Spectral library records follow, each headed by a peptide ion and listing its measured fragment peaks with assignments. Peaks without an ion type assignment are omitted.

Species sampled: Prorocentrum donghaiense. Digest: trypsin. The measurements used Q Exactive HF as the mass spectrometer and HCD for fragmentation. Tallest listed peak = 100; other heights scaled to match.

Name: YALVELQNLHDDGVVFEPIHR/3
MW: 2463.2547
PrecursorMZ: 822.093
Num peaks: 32
101.071 8 immonium Q
110.071 13 immonium H
120.081 13 immonium F
136.075 69 immonium Y
175.119 22 y1
185.129 3 internal-AL
185.165 23 internal-LV-CO
201.124 6 internal-VE-CO
207.112 64 a2
213.159 11 internal-LV
229.118 8 internal-VE
235.107 100 b2
242.148 5 internal-LQ
243.107 5 internal-QN
284.197 2 internal-ALV
312.178 9 y2
342.201 7 internal-LVE
348.191 37 b3
356.192 5 internal-LQN
413.240 3 internal-ALVE
419.266 3 a4
447.260 5 b4
522.313 51 y4
651.359 13 y5
798.424 28 y6
897.494 23 y7
1000.990 2 y17-NH3(2+)
1009.503 2 y17(2+)
1053.579 12 y9
1168.611 7 y10
1283.633 14 y11
1420.692 12 y12
Match confidence: confident

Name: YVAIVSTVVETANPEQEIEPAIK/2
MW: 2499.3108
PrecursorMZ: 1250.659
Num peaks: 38
129.102 15 y1-H2O
136.075 19 immonium Y
147.113 14 y1
157.133 10 internal-AI-CO
169.097 14 internal-PA
185.128 9 internal-AI
235.144 17 a2
260.197 13 y2
263.138 38 b2
282.181 11 internal-PAI
284.196 20 internal-VAI
334.175 77 b3
355.158 10 internal-PEQ
419.264 23 a4
428.286 100 y4
447.260 31 b4
484.201 10 internal-PEQE
518.335 7 a5
539.323 14 y5-H2O
546.328 22 b5
557.333 21 y5
597.287 7 internal-PEQEI
670.418 13 y6
716.398 19 b7-H2O
726.329 15 internal-PEQEIE
734.406 8 b7
799.453 9 y7
815.471 15 b8-H2O
833.484 8 b8
927.518 8 y8
1153.610 44 y10
1267.648 28 y11
1338.686 16 y12
1439.734 18 y13
1568.773 17 y14
1667.842 29 y15
1766.909 7 y16
1955.004 8 y18
Match confidence: confident

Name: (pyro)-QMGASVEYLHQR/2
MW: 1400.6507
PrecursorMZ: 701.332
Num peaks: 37
101.071 14 immonium Q
102.055 5 immonium E
104.053 5 immonium M
110.072 27 immonium H
112.087 4 immonium R-NH3
129.066 6 internal-GA
136.076 47 immonium Y
159.077 7 internal-AS
159.112 26 internal-SV-CO
169.097 5 internal-SV-H2O
175.119 50 y1
187.107 20 internal-SV
198.087 20 internal-GAS-H2O
201.122 13 internal-VE-CO
216.098 24 internal-GAS
229.117 7 internal-VE
243.079 29 b2
258.144 5 internal-ASV
272.106 7 a3
300.101 63 b3
303.176 44 y2
343.143 48 a4
371.138 59 b4
430.172 5 a5
440.159 56 b5-H2O
440.235 73 y3
458.169 40 b5
539.223 30 b6-H2O
553.317 41 y4
557.237 7 b6
686.281 16 b7
716.382 75 y5
827.407 13 y6-H2O
828.395 13 y6-NH3
845.424 100 y6
944.490 40 y7
1031.526 42 y8
Match confidence: confident